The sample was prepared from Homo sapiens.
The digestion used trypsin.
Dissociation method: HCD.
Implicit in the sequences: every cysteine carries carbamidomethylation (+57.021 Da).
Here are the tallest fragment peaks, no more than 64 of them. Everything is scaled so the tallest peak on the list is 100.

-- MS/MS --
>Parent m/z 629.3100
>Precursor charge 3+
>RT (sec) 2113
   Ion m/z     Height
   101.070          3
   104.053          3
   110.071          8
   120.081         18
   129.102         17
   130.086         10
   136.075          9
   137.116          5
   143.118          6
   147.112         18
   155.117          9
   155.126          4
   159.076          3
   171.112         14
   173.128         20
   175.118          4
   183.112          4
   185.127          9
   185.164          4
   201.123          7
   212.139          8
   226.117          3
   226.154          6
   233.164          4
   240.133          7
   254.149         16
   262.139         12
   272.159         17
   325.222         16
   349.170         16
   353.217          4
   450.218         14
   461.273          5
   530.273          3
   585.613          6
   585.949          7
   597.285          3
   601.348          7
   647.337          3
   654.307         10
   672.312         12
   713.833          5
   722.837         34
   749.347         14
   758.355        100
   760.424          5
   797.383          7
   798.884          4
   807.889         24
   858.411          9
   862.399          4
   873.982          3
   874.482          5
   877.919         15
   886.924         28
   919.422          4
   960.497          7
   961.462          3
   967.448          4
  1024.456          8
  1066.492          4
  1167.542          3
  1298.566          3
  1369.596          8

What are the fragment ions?
y1+ at 147.112, y2+ at 262.139, y3+ at 349.170, y4+ at 450.218, y5+ at 597.285, y6+ at 654.307, y10+ at 1024.456, y12++ at 672.312, y13++ at 722.837, y14++ at 758.355, y15++ at 807.889, y16++ at 858.411, y17++ at 886.924, b2+ at 171.112, b3+ at 272.159, y1-H2O+ at 129.102, y1-NH3+ at 130.086, y13-H2O++ at 713.833, y14-H2O++ at 749.347, y15-H2O++ at 798.884, y17-H2O++ at 877.919, b3-H2O+ at 254.149, b4-H2O+ at 353.217, a2+ at 143.118, GT internal at 159.076, TV-CO internal at 173.128, TV-H2O internal at 183.112, TV internal at 201.123, imm F at 120.081, imm Y at 136.075

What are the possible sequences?
LGTVATYRGPSEGFTSDK (0.99)